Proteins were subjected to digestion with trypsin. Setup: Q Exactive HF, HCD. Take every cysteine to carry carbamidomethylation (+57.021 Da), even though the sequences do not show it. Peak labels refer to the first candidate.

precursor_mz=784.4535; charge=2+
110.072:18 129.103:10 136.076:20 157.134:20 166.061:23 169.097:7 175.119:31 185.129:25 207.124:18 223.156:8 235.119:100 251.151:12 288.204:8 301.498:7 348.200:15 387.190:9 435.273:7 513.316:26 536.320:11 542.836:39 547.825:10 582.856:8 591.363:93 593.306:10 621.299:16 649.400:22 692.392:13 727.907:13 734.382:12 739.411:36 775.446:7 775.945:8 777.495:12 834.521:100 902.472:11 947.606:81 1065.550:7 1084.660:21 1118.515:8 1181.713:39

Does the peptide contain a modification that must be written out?
No, nothing to report.

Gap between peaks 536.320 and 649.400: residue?
The separation is 113.080, consistent with leucine or isoleucine (L/I) at residue mass 113.084.

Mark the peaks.
y1 +R (175.119) | y2 +I (288.204) | y3 +F (435.273) | y4 +T (536.320) | y5 +L (649.400) | y6 +K (777.495) | y7 +G (834.521) | y8 +L (947.606) | y9 +H (1084.660) | y9 2+ (542.836) | y10 +P (1181.713) | y10 2+ (591.363) | y12 2+ +SD (692.392) | y13 2+ +A (727.907) | b2 +IA (185.129) | b4 +SD (387.190) | b6 +PH (621.299) | b7 +L (734.382) | y10-NH3 2+ (582.856) | b9-NH3 (902.472) | a2 (157.134) | a6 (593.306) | p-H2O 2+ (775.446) | p-NH3 2+ (775.945) | internal PH-CO (207.124) | internal HL-CO (223.156) | internal PH (235.119) | internal HL (251.151) | internal PHL (348.200) | H immonium (110.072)

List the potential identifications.
IASDPHLGKLTFIR (99%)

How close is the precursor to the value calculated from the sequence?
A theoretical m/z of 784.4514 puts the error at +2.7 ppm.

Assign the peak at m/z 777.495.
m/z 777.495 is due to y6, that is, the last 6 residues (KLTFIR), charge 1+.